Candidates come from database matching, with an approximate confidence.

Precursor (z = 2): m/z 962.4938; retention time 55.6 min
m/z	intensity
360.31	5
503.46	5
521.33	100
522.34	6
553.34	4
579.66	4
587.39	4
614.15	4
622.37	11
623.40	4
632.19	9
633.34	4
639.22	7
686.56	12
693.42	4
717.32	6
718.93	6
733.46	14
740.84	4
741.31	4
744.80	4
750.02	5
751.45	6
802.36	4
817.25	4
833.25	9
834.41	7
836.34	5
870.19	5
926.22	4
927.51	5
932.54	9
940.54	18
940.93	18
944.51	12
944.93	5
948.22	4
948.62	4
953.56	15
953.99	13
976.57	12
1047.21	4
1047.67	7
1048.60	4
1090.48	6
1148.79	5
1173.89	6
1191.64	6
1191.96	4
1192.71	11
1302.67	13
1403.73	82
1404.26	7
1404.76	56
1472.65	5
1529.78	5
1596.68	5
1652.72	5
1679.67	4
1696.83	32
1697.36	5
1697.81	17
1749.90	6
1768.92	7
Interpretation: ARPAPEAALAAATPDSATSR, strong, 90%
Mods: none; Elemental formula: C80H134N26O29; Calculated monoisotopic mass: 1922.9810 Da; Precursor error: -4.1 ppm
What each peak is: 521.33: y5, 733.46: y7, 834.41: y8, 976.57: y10, 1047.67: y11, 1302.67: y14, 1696.83: y18, 622.37: b6, 693.42: b7, 948.62: b10, 1191.64: b13, 1403.73: b15, 1749.90: b19, 953.56: prec-H2O²⁺, 522.34: y5 M+1, 623.40: b6 M+1, 1048.60: y11 M+1

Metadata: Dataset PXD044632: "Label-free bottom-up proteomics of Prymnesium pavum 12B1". The sample was sourced from Prymnesium parvum. Cleavage enzyme: trypsin. For these measurements the instrument was Orbitrap Fusion and fragmentation was done by CID. The fragment scans are low resolution (about ±0.5 m/z).